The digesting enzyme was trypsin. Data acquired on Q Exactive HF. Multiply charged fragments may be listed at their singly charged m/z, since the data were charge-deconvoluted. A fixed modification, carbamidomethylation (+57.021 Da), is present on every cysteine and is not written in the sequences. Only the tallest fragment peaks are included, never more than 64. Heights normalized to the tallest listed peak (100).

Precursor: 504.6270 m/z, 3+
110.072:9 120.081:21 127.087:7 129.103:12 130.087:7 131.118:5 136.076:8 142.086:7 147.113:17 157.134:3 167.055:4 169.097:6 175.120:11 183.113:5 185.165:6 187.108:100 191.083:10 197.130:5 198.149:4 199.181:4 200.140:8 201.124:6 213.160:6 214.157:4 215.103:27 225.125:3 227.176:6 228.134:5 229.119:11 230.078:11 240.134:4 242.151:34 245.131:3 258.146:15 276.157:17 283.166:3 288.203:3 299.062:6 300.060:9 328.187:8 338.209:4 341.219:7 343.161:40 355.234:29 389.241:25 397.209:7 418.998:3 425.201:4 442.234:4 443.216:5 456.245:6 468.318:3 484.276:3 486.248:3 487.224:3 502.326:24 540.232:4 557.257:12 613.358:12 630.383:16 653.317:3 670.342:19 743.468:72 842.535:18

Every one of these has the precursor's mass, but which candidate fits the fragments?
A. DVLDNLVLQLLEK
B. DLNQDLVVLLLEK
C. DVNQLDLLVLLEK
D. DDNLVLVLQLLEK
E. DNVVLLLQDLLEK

Selected: A, DVLDNLVLQLLEK. Matched b and y ion counts: 12 for A, 6 for B, 5 for C, 9 for D and 5 for E.

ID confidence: near certain, 99%
Marked peaks: y1 147.11; y2 276.16; y3 389.24; y4 502.33; y5 630.38; y6 743.47; y7 842.54; b2 215.10; b3 328.19; b4 443.22; b5 557.26; b6 670.34; y1-H2O 129.10; y1-NH3 130.09; y2-H2O 258.15; y5-NH3 613.36; b4-H2O 425.20; b5-NH3 540.23; b6-NH3 653.32; a2 187.11; internal-VL-CO 185.17; internal-LL-CO 199.18; internal-NL-CO 200.14; internal-LD-CO 201.12; internal-VL 213.16; internal-LQ-CO 214.16; internal-LL 227.18; internal-NL 228.13; internal-LD 229.12; internal-DN 230.08; internal-LQ 242.15; internal-VLQ 341.22; internal-LDN 343.16; internal-LQL 355.23; internal-VLDN 442.23; internal-LDNL 456.25; internal-LQLL 468.32; internal-QLLE 484.28